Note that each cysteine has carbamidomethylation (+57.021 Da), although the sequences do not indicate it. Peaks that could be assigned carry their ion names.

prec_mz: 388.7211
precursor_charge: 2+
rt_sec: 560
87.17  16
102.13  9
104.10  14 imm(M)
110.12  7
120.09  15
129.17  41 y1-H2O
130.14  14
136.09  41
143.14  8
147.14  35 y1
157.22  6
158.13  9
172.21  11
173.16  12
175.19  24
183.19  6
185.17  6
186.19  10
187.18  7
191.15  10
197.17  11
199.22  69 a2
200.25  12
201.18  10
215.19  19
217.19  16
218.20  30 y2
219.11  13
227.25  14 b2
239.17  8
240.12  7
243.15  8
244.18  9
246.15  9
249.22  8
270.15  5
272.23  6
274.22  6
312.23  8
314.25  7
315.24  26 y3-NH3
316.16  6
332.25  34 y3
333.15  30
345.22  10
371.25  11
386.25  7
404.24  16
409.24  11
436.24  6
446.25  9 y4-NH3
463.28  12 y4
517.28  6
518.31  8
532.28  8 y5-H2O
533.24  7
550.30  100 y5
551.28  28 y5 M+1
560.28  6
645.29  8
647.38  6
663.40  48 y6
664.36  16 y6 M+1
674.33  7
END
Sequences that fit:
  ILSMNAK (prob. 0.99)
PTMs: none
Chemical formula: C33H61N9O10S
Precursor error: +1.8 ppm
Bonds covered: 6 of 6
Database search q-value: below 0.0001
Protein: Biotin/lipoyl attachment domain-containing protein (Nmar_0274, A9A342)
Residues: 38-44
Species: Nitrosopumilus maritimus
Precursor neutral mass: 775.428 Da
Residues the ladder does not order: none

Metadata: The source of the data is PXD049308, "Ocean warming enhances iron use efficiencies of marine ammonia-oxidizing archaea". Sample species: Nitrosopumilus maritimus SCM1. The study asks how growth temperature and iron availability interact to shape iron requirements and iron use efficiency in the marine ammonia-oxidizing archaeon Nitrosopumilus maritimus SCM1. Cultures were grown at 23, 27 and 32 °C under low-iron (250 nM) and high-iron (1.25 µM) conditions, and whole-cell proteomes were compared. Sample conditions: strain: SCM1; material: whole cells; medium: trace metal clean medium with 1 mM ammonia. The protein sample was treated with trypsin for digestion. Instrument | Orbitrap Fusion. Fragments were measured at unit resolution, so match them within 0.5 m/z.